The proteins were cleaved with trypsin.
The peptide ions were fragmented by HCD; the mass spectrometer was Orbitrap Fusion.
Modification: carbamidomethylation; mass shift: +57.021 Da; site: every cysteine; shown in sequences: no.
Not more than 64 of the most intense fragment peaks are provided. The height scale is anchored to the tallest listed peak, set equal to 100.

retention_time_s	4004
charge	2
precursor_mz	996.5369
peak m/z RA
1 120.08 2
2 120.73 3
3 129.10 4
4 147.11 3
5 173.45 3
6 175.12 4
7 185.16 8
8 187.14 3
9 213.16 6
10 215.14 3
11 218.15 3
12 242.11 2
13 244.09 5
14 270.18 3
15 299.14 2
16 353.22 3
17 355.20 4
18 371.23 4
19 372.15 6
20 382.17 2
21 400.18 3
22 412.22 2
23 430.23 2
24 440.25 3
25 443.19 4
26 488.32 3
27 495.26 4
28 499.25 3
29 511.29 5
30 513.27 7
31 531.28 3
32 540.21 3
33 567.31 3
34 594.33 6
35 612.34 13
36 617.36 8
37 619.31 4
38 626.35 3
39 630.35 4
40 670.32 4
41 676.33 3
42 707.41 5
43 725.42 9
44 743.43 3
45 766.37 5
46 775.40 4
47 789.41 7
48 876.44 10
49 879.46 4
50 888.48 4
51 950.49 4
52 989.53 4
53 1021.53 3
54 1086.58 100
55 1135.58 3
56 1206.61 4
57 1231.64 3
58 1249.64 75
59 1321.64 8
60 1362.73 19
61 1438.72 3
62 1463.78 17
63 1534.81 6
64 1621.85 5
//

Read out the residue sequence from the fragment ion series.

The precursor at m/z 996.5369 with charge 2+ has a neutral mass of 1991.059 Da.

y fragments, read from the C-terminus, starting with one water and one proton (19.018):
y1 175.12: +156.10 = R
y ion 488.32: +313.20 = a gap (residues unknown)
y ion 617.36: +129.04 = E
y ion 789.41: +172.05 = possibly D + G
y ion 876.44: +87.03 = S
y ion 989.53: +113.09 = L/I
y ion 1086.58: +97.05 = P
y ion 1249.64: +163.06 = Y
y ion 1362.73: +113.09 = L/I
y ion 1463.78: +101.05 = T
y ion 1534.81: +71.03 = A
y ion 1621.85: +87.04 = S
Delta mass, final y ion to intact peptide (MH+): 370.22 = a gap (residues unknown)

b ladder from the N-terminus, baseline proton = 1.007:
b2 213.16: +212.15 = possibly L/I + V
b3 270.18: +57.02 = G
b4 371.23: +101.05 = T
b ion 630.35: +259.12 = possibly K + M
b ion 743.43: +113.08 = L/I

Putting the steps together: <gap 212.15>GTSATLYPLS<gap 172.05>E<gap 313.20>R. This is not a full sequence. L stands for leucine or isoleucine, which have the same mass.

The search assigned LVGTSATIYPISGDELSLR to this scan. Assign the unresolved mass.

212.15: LV, 212.152 by calculation
172.05: GD, 172.048 by calculation
313.20: LSL, 313.200 by calculation
Total: 1991.058 Da calculated, 1991.059 Da from the precursor.

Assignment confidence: confident
Peaks accounted for:
y1 175.12
a2 185.16
int TI-CO 187.14
b2 213.16
int TI 215.14
b3 270.18
b4-H2O 353.22
int PISG 355.20
b4 371.23
b5-H2O 440.25
y4 488.32
b6-H2O 511.29
b7-H2O 612.34
y5 617.36
b7 630.35
b8-H2O 725.42
b8 743.43
y7 789.41
y8 876.44
b9-H2O 888.48
y9 989.53
y10 1086.58
y11-H2O 1231.64
y11 1249.64
y12 1362.73
y13 1463.78
y14 1534.81
y15 1621.85